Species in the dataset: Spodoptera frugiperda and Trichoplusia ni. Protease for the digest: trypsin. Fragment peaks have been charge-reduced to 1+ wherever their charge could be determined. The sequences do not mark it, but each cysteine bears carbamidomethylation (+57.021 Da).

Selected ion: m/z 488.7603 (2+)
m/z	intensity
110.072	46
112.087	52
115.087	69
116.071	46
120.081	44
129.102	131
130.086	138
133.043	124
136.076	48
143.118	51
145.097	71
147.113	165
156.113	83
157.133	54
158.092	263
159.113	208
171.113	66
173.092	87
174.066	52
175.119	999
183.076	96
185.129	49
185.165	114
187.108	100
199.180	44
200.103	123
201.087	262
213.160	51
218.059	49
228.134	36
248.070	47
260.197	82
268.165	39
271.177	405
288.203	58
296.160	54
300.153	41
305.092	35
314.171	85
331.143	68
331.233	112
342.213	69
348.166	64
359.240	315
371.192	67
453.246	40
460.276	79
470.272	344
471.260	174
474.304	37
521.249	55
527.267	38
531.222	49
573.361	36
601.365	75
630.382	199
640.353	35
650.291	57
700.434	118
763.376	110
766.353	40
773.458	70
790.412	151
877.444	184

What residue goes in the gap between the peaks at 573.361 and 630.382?
The match is glycine (G): gap 57.021, residue mass 57.021.

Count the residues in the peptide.
Peptide length = 9 residues.

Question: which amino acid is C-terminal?
Lysine (K)

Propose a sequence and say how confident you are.
VSCGLEALK
Confidence: very high, 99%

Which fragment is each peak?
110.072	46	n/a
112.087	52	n/a
115.087	69	n/a
116.071	46	n/a
120.081	44	n/a
129.102	131	y1-H2O
130.086	138	y1-NH3
133.043	124	imm. C(cam)
136.076	48	n/a
143.118	51	n/a
145.097	71	n/a
147.113	165	y1
156.113	83	n/a
157.133	54	n/a
158.092	263	n/a
159.113	208	a2
171.113	66	n/a
173.092	87	n/a
174.066	52	n/a
175.119	999	n/a
183.076	96	n/a
185.129	49	n/a
185.165	114	n/a
187.108	100	b2
199.180	44	n/a
200.103	123	n/a
201.087	262	n/a
213.160	51	n/a
218.059	49	n/a
228.134	36	n/a
248.070	47	n/a
260.197	82	y2
268.165	39	n/a
271.177	405	n/a
288.203	58	n/a
296.160	54	internal LEA-H2O
300.153	41	internal GLE
305.092	35	internal SCG
314.171	85	internal LEA
331.143	68	internal CGL
331.233	112	y3
342.213	69	n/a
348.166	64	n/a
359.240	315	n/a
371.192	67	internal GLEA
453.246	40	n/a
460.276	79	y4
470.272	344	n/a
471.260	174	n/a
474.304	37	n/a
521.249	55	n/a
527.267	38	n/a
531.222	49	n/a
573.361	36	y5
601.365	75	n/a
630.382	199	y6
640.353	35	n/a
650.291	57	n/a
700.434	118	n/a
763.376	110	n/a
766.353	40	n/a
773.458	70	n/a
790.412	151	y7
877.444	184	y8

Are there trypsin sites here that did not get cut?
Zero missed sites.

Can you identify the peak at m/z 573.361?
m/z 573.361 is identified as y5, representing the last 5 residues (LEALK), charge 1+.

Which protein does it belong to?
SFRICE_002064 (SFRICE_002064, A0A2H1WGD4, Spodoptera frugiperda), residues 656 to 664 (not unique: other genes encoding it, 1).